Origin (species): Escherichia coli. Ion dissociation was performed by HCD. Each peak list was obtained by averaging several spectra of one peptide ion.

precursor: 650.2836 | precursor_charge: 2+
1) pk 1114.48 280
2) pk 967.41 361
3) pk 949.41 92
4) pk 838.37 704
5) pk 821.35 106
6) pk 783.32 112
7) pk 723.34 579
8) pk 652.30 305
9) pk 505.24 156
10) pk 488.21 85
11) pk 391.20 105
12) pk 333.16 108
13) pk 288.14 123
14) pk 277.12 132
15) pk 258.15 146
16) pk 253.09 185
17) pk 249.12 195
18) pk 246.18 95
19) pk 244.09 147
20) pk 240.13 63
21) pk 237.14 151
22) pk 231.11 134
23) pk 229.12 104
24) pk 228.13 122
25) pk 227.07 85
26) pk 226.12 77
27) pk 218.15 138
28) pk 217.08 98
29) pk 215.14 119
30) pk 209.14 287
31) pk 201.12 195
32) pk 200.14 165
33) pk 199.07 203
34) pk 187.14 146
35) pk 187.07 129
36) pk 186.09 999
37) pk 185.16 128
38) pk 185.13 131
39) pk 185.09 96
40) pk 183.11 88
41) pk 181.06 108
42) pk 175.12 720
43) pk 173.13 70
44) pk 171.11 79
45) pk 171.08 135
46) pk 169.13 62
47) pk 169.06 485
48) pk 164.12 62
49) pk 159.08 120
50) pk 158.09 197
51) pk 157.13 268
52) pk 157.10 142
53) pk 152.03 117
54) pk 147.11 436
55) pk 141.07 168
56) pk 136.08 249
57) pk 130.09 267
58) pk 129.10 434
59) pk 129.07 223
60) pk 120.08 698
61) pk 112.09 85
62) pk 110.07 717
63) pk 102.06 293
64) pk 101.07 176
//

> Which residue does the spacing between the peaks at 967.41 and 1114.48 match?
They sit 147.07 apart, and that matches phenylalanine (F) (residue mass 147.07).

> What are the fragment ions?
mz,ion
175.12,y1
391.20,y3
505.24,y4
652.30,y5
723.34,y6
838.37,y7
967.41,y8
1114.48,y9
186.09,b2
333.16,b3
488.21,y4-NH3
821.35,y7-NH3
949.41,y8-H2O
169.06,b2-NH3
158.09,a2
159.08,internal N[+0.9840]A-CO
187.07,internal N[+0.9840]A
199.07,internal SE-H2O
217.08,internal SE
249.12,internal FE-CO
277.12,internal FE
101.07,imm Q
102.06,imm E
112.09,imm R-NH3
120.08,imm F

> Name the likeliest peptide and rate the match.
GQFEN[+0.9840]AFNSER, confident

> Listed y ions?
y1, y3, y4, y5, y6, y7, y8 and y9.

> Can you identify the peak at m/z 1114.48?
m/z 1114.48 = y9; the last 9 residues (FENAFNSER), charge 1+.

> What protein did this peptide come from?
Periplasmic chaperone PpiD (ppiD, P0ADY1), residues 53 to 63.